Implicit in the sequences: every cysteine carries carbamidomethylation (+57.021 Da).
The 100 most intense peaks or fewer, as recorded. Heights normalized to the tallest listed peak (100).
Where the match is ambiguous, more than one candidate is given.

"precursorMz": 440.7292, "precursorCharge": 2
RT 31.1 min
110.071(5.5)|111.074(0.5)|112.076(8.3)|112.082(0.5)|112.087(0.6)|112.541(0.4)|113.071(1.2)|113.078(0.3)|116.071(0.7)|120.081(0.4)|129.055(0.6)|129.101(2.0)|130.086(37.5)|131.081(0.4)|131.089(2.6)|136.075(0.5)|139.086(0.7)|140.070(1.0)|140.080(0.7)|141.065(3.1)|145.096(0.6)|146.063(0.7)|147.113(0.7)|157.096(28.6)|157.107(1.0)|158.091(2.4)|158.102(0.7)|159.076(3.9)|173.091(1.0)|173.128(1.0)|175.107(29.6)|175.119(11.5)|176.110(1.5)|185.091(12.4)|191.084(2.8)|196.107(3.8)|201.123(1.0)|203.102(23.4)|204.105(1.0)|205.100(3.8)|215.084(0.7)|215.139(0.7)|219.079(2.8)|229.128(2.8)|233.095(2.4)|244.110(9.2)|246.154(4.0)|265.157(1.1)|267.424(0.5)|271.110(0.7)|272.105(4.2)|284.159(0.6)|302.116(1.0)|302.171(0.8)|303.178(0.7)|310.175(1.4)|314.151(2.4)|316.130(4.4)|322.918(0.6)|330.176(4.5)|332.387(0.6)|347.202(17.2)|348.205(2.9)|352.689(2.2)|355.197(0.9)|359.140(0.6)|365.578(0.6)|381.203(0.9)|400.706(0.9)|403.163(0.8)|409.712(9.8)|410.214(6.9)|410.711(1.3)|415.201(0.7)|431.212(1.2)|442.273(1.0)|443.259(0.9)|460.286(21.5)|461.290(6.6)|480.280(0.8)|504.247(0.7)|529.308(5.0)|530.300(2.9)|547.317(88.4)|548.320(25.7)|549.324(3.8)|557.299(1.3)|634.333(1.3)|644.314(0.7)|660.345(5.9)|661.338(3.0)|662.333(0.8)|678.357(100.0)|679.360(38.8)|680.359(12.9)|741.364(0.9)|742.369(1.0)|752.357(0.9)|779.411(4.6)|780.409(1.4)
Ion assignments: y1 at 175.12, y2 at 246.15, y3 at 347.20, y4 at 460.29, y5 at 547.32, y6 at 678.36, y7 at 779.41, b2 at 203.10, y1-H2O at 157.11, y1-NH3 at 158.09, y2-NH3 at 229.13, y3-NH3 at 330.18, y4-H2O at 442.27, y4-NH3 at 443.26, y5-H2O at 529.31, y5-H2O++ at 265.16, y6-H2O at 660.35, y7-H2O++ at 381.20, b2-H2O at 185.09, b3-H2O at 316.13, b4-H2O at 403.16, a2 at 175.11, int(TA-CO) at 145.10, int(TA) at 173.09, int(SL-CO) at 173.13, int(MS-CO) at 191.08, int(SL) at 201.12, int(TM-CO) at 205.10, int(TM-H2O) at 215.08, int(LT) at 215.14, int(MS) at 219.08, int(TM) at 233.10, int(SLT-H2O) at 284.16, int(SLT) at 302.17, imm. R-NH3 at 112.09, a2 iso1 at 176.11, b2 iso1 at 204.11, y3 iso1 at 348.21, y4 iso1 at 461.29, y5 iso1 at 548.32, y5 iso2 at 549.32, y6 iso1 at 679.36, y6 iso2 at 680.36, y7 iso1 at 780.41
Ranked matches:
1) TTMSLTAR (99%)
Elemental formula: C35H65N11O13S
Monoisotopic mass: 879.4484 Da
Precursor error: -5.2 ppm
Explained intensity: 73%
Bonds covered: 7 of 7
From protein: Transmembrane 4 L6 family member 20 (TM4SF20, Q53R12)
Protein's organism: Homo sapiens
Precursor neutral mass: 879.444 Da
Stretches of unproven order: none

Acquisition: Material from Homo sapiens was analysed. Acquired with HCD fragmentation.